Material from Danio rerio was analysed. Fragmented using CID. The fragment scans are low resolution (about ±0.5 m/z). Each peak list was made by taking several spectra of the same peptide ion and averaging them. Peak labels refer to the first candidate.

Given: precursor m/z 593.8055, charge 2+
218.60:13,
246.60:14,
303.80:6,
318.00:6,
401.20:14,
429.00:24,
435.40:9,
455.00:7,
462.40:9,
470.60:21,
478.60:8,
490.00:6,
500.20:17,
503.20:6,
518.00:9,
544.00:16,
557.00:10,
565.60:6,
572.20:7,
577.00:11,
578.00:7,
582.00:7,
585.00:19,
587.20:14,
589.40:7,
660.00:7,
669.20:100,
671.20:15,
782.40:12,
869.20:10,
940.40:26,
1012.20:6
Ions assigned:
572.20 → y4
669.20 → y5
782.40 → y6
869.20 → y7
940.40 → y8
470.60 → y8^2
318.00 → b3
518.00 → b5
1012.20 → b9
500.20 → b5-H2O
587.20 → a6
435.40 → y7^2 or y3
585.00 → precursor-H2O^2
Peptide: VFASLPHMER
Estimated probability: 99%
Mods: none
Elemental formula: C53H83N15O14S
Explained intensity: 57%
Bond coverage: 6 of 9